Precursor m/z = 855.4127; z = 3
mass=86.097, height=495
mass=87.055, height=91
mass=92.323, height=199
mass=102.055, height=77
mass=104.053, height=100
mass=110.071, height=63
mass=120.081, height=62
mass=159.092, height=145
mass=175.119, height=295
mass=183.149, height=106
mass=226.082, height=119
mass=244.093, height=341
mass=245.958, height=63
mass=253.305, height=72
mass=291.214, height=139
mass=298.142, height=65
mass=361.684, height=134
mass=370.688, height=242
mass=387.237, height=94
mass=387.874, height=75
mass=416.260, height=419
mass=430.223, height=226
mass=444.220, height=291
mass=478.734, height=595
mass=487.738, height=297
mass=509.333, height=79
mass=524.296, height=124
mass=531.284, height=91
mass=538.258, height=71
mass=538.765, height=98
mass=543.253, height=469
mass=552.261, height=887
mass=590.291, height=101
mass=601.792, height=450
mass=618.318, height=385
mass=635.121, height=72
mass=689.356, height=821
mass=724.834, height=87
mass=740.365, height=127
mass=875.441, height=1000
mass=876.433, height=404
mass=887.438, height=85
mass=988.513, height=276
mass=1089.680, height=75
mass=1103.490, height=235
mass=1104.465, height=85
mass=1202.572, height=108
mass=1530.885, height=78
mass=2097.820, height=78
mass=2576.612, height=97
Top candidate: [iTRAQ4plex]-ELHSEFSEVMNEIWASDQIR
ID confidence: 99%
PTMs: an iTRAQ 4-plex tag on the N-terminus; Molecular formula: C109[13C]3H170N29[15N]O37S; Error: +1.1 ppm; Matched intensity: 78%; Measured neutral mass: 2563.216 Da; Stretches of unproven order: E1-L2, S4-E5, M10-E12, Q18-I19
Fragment assignments: y7 875.441, b8^2 552.261, y6 689.356, b7-18^2 478.734, imm L/I 86.097, b8-18^2 543.253, b9^2 601.792, y3 416.260, y5 618.318, int. NE 244.093, b7^2 487.738, y1 175.119, b6^2 444.220, y8 988.513, b5^2 370.688, imm W 159.092, b5-18^2 361.684, b5 740.365, b3 524.296, int. NE-18 226.082, b9 1202.572, imm M 104.053, b2 387.237, y4 531.284, imm N 87.055, b6 887.438, imm E 102.055, imm H 110.071, imm F 120.081

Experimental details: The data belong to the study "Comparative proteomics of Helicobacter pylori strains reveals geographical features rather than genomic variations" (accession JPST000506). Sample conditions: organism: Helicobacter pylori. Digest: trypsin.